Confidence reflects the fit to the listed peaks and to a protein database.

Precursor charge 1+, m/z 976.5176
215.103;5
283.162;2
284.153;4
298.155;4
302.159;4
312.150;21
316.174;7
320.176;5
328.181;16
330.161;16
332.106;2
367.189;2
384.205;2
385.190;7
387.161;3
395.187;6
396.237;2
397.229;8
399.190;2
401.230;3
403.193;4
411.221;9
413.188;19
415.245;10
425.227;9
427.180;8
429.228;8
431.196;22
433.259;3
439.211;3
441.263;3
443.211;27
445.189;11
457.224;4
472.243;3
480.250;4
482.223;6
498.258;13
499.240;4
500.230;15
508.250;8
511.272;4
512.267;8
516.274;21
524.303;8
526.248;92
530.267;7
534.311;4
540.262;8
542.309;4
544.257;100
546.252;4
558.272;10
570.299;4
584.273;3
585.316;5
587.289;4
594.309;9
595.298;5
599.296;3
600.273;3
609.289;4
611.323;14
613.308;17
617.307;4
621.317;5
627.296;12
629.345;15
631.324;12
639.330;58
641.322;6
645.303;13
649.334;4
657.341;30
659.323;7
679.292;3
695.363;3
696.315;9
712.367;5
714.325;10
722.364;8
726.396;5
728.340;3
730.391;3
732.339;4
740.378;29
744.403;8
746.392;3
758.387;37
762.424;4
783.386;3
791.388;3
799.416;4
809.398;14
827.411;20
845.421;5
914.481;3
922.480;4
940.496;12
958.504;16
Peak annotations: 215.103 is b2; 312.150 is IDT-H2O internal; 320.176 is y3; 328.181 is b3; 330.161 is IDT internal; 415.245 is y4-H2O; 429.228 is VIDT internal; 433.259 is y4; 443.211 is b4; 526.248 is b5-H2O; 534.311 is y5; 544.257 is b5; 629.345 is a6; 631.324 is y6-H2O; 639.330 is b6-H2O; 649.334 is y6; 657.341 is b6; 730.391 is a7; 740.378 is b7-H2O; 744.403 is y7-H2O; 758.387 is b7; 762.424 is y7; 827.411 is b8-H2O; 845.421 is b8; 958.504 is parent-H2O
Candidates, best first:
* DVIDTLTSL 0.99
Precursor error: -2.2 ppm | Bond coverage: 7 of 8 | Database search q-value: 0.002 | Residues whose order the peaks leave open: D1-V2

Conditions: The sample derives from Homo sapiens. Recorded for this sample: material: pleural effusion cells; clinical group: epithelioid malignant pleural mesothelioma; extract: HLA class I peptides (W6/32 immunoprecipitation). Take into account that no protease digestion was applied to these peptides. Mass spectrometer: Bruker Daltonics timsTOF series.